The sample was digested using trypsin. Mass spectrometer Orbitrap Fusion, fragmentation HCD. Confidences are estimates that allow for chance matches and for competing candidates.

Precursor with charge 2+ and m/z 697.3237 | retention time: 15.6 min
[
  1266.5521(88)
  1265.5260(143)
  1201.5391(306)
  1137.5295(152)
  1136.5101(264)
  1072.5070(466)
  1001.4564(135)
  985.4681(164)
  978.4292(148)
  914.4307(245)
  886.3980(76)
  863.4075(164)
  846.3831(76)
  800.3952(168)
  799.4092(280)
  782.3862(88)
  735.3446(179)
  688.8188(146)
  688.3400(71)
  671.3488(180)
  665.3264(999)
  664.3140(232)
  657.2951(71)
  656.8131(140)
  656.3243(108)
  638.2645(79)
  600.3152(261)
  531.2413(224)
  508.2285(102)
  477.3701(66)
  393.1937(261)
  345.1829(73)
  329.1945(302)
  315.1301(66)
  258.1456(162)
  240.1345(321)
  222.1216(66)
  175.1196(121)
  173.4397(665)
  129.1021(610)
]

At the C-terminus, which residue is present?
R (arginine).

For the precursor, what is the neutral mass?
By the relation M = (m/z − 1.00728) × 2, M is 1392.633 Da.

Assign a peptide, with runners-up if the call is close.
  KESADQAGVDAM[Oxidation]R: very high, 99%

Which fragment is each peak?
{"665.3264": "prec-CH4SO++", "1072.5070": "b11", "240.1345": "b2-H2O", "1201.5391": "b12-H2O", "329.1945": "y3-CH4SO", "799.4092": "y8-CH4SO", "1136.5101": "y11", "393.1937": "y3", "600.3152": "y6-CH4SO", "914.4307": "y9-CH4SO", "664.3140": "y6", "531.2413": "b5", "671.3488": "y7-CH4SO", "735.3446": "y7", "985.4681": "y10-CH4SO", "863.4075": "y8", "258.1456": "b2", "978.4292": "y9", "688.8188": "prec-NH3++", "1265.5260": "y12", "1001.4564": "b10", "175.1196": "y1", "508.2285": "y4", "846.3831": "y8-NH3", "345.1829": "b3", "315.1301": "int(ADQ)"}